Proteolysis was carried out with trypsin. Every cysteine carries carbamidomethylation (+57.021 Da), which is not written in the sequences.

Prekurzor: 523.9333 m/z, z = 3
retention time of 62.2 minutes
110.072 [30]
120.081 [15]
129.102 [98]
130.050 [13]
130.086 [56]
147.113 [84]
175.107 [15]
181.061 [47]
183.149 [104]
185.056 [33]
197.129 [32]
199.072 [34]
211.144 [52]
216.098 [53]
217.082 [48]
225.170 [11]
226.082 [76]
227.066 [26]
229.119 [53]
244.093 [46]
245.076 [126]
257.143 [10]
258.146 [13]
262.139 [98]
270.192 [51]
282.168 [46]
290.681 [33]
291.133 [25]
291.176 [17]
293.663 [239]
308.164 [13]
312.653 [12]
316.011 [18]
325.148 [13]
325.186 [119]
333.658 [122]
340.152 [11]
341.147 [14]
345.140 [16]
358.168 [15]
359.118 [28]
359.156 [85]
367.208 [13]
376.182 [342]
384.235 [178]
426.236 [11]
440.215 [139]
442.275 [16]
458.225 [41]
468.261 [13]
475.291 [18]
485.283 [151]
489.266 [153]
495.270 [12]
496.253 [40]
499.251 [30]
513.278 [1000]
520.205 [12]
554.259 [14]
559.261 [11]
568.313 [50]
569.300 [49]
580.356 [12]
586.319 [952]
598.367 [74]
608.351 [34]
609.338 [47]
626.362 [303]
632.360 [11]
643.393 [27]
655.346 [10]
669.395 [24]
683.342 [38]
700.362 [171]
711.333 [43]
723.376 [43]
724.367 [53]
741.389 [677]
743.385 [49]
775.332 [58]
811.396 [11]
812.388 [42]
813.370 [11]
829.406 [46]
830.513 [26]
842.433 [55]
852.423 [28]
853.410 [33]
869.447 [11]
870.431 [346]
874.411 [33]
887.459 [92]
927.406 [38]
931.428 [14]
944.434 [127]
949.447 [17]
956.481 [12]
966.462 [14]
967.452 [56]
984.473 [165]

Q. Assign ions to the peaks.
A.
| m/z | ion |
|---|---|
| 129.10 | y1-H2O |
| 130.09 | y1-NH3 |
| 147.11 | y1 |
| 183.15 | int PI-CO |
| 211.14 | int PI |
| 216.10 | int NE-CO |
| 217.08 | int DE-CO |
| 226.08 | int NE-H2O |
| 227.07 | int DE-H2O |
| 229.12 | int LD |
| 244.09 | int NE |
| 245.08 | int DE |
| 257.14 | b4++ |
| 262.14 | y2 |
| 270.19 | b2 |
| 293.66 | y5++ |
| 325.19 | int NPI |
| 341.15 | int ENP |
| 358.17 | y3-H2O |
| 359.12 | int DEN |
| 359.16 | y3-NH3 |
| 367.21 | b3-NH3 |
| 376.18 | y3 |
| 384.24 | b3 |
| 440.22 | int PIND |
| 485.28 | a4 |
| 489.27 | y4 |
| 495.27 | b4-H2O |
| 496.25 | b4-NH3 |
| 513.28 | b4 |
| 568.31 | y5-H2O |
| 586.32 | y5 |
| 598.37 | a5 |
| 608.35 | b5-H2O |
| 609.34 | b5-NH3 |
| 626.36 | b5 |
| 683.34 | y6-NH3 |
| 700.36 | y6 |
| 723.38 | b6-H2O |
| 724.37 | b6-NH3 |
| 741.39 | b6 |
| 811.40 | y7-H2O |
| 829.41 | y7 |
| 842.43 | a7 |
| 852.42 | b7-H2O |
| 853.41 | b7-NH3 |
| 870.43 | b7 |
| 927.41 | y8-NH3 |
| 944.43 | y8 |
| 956.48 | a8 |
| 966.46 | b8-H2O |
| 967.45 | b8-NH3 |
| 984.47 | b8 |

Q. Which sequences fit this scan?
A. RLNELDENPINDK
Match probability: 0.99